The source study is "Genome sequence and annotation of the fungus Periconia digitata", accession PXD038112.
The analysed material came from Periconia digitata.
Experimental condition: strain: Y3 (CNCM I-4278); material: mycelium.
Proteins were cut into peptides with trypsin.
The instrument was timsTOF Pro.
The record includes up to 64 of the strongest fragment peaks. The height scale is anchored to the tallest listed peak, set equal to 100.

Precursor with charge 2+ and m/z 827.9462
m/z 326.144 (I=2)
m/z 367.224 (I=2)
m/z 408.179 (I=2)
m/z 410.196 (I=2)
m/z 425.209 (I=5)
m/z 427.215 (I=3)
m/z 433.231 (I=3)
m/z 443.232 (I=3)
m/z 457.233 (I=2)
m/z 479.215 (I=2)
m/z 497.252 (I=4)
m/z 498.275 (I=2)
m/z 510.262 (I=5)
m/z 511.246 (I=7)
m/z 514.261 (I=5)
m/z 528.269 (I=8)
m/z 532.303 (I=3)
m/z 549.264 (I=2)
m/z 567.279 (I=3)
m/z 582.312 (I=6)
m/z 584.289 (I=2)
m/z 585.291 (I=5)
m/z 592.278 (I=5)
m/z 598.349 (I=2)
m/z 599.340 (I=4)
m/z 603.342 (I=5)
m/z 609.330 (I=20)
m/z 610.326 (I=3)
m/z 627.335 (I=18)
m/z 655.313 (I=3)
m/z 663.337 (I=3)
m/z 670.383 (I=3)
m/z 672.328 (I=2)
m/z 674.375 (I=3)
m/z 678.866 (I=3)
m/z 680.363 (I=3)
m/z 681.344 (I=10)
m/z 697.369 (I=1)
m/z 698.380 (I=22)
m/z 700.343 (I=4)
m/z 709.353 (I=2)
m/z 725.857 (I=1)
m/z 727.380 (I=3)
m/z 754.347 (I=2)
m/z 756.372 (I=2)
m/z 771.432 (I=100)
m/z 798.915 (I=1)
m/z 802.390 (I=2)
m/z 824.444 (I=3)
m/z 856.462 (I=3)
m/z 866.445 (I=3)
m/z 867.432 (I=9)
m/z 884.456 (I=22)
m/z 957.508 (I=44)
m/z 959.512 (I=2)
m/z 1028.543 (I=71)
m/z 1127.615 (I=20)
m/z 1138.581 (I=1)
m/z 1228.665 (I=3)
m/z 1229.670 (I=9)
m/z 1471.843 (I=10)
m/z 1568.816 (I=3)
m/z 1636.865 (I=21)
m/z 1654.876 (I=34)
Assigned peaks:
b4-NH3 410.196
y4 433.231
b5-H2O 510.262
b5-NH3 511.246
b5 528.269
y5 532.303
y6 603.342
b6-H2O 609.330
b6-NH3 610.326
b6 627.335
a7 670.383
y7 674.375
y13^2 678.866
b7-H2O 680.363
b7-NH3 681.344
b7 698.380
y14-NH3^2 727.380
y8 771.432
a8 856.462
b8-H2O 866.445
b8-NH3 867.432
b8 884.456
y9 957.508
y10 1028.543
y11 1127.615
y12 1228.665
precursor 1654.876
Peptide call: AINQTVAWPAAVQSAK
Match probability: 99%
Modified residues: none | Calculated monoisotopic mass: 1653.8839 Da | Mass error: -3.6 ppm | Bonds covered: 10 of 15 | Measured neutral mass: 1653.878 Da